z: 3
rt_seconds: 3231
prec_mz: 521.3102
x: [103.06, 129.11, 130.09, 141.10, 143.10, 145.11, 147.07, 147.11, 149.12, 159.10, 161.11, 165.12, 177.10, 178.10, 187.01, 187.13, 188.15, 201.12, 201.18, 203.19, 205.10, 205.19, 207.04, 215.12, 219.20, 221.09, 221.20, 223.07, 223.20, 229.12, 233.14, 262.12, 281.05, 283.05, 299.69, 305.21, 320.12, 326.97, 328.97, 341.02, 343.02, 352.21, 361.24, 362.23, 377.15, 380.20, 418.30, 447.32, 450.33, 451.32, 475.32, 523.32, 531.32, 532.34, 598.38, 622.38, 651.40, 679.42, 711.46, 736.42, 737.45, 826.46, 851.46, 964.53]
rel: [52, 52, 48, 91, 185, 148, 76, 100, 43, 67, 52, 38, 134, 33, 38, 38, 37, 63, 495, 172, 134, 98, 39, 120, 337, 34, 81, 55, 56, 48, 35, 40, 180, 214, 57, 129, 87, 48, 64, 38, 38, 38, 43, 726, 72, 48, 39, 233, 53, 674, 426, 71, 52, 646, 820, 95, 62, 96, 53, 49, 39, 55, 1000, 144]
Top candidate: (+304.21)-GIGFGDIFK(+304.21)
Est. probability: 0.99
Calculated mass: 1560.9125 Da | Explained intensity: 58% | Backbone bonds with an ion: 8 of 8 | Protein match: CD2-associated protein (CD2AP, Q9Y5K6) | Protein positions: 213-221 | Organism: Homo sapiens | Measured neutral mass: 1560.909 Da
Fragment ions:
177.10 internal GF-CO
205.10 internal GF
262.12 internal GFG
299.69 y2++
305.21 cleaved tag
320.12 internal FGD
362.23 b1
447.32 a2
451.32 y1
475.32 b2
532.34 b3
598.38 y2
679.42 b4
711.46 y3
736.42 b5
851.46 b6
964.53 b7

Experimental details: The biological source of the sample is Homo sapiens. The study examines how the proteome of the human lung adenocarcinoma cell line Calu-3 changes on SARS-CoV-2 infection. Infection was done with and without calpeptin, a cysteine protease inhibitor that acts on the viral protease Mpro and on host cathepsin L and calpain. Each sample was fractionated, apparently by cation exchange, and the fractions were analysed by LC-MS/MS. Protein cleavage by trypsin. Acquisition instrument: TripleTOF 5600.